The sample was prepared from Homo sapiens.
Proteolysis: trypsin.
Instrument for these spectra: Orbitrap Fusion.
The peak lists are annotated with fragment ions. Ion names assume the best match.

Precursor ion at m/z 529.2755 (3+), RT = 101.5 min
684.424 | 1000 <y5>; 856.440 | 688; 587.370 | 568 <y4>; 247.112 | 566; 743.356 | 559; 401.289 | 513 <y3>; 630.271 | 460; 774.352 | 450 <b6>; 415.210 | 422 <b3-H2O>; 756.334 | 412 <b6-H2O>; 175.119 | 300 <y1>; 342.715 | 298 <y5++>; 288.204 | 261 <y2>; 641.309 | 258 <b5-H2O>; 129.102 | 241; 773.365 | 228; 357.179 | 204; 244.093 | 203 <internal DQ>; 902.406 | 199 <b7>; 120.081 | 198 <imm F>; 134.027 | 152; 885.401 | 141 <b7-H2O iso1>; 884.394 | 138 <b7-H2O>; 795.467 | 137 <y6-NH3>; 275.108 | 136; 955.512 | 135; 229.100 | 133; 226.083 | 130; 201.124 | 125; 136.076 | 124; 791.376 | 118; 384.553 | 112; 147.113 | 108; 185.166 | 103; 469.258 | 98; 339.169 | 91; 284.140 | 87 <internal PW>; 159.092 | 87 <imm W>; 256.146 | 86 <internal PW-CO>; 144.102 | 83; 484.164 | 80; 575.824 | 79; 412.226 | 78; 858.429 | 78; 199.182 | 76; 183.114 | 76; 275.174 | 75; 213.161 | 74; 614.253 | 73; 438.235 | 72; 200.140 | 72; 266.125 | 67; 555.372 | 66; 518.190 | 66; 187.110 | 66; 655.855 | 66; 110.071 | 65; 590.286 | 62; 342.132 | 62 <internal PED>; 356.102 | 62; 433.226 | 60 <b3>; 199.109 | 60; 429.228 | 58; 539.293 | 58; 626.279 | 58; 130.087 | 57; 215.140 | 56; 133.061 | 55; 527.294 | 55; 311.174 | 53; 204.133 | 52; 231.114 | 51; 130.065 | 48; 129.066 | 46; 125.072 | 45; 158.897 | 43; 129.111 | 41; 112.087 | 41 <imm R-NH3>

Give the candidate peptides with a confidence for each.
EFRPEDQPWLLR
Chance of being right: 0.99
Probably co-isolated: C[+58.0055]LENLVIIC[+58.0055]GHQK [z=3] - y1 147.113, b2 275.108, y2 275.174, y4 469.258, y5 630.271, y6 743.356, y7 856.440, y8 955.512